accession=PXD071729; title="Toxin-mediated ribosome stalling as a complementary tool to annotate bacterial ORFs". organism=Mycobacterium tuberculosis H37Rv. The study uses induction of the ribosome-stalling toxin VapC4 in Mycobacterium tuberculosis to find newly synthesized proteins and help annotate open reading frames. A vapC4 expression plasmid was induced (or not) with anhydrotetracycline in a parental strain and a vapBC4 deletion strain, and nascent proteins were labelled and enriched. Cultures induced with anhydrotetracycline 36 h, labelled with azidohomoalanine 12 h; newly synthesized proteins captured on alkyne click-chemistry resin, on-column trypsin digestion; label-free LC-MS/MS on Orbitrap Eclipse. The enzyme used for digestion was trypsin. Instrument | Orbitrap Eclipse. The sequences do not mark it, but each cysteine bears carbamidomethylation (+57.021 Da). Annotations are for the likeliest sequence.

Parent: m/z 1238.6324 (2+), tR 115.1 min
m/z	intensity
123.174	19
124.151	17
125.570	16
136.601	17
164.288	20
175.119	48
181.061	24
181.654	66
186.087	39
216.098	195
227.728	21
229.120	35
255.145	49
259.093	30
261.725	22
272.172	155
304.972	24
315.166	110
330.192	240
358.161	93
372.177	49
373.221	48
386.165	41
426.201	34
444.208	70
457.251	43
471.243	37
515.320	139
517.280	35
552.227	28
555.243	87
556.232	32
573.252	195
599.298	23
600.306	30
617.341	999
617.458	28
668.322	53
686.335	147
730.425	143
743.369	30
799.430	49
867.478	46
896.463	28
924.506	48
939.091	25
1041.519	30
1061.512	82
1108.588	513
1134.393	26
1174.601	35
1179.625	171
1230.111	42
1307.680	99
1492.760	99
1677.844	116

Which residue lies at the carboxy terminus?
R (arginine).

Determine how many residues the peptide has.
23 residues in total.

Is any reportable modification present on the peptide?
No, none to report.

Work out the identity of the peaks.
175.119  y1
272.172  y2
373.221  y3
617.341  y5
730.425  y6
867.478  y7
924.506  y8
1108.588  y10
1179.625  y11
1307.680  y12
1492.760  y14
1677.844  y16
216.098  b2
315.166  b3
444.208  b4
573.252  b5
686.335  b6
1041.519  b10
255.145  y2-NH3
600.306  y5-NH3
426.201  b4-H2O
555.243  b5-H2O
668.322  b6-H2O
1230.111  precursor-NH3 2+
186.087  GQ internal
229.120  VE internal
259.093  EE internal
358.161  VEE internal
372.177  EEI internal
471.243  VEEI internal

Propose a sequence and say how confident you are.
SQVEEIIGQGQQAPSGHIPFTPR
Reliability: confident

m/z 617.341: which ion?
mz=617.341; ion=y5; description=the last 5 residues (PFTPR), charge 1+

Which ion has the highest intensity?
It is y5 at m/z 617.341: the last 5 residues (PFTPR), charge 1+.

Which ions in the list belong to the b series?
b2, b3, b4, b5, b6 and b10.

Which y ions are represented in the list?
y1, y2, y3, y5, y6, y7, y8, y10, y11, y12, y14 and y16.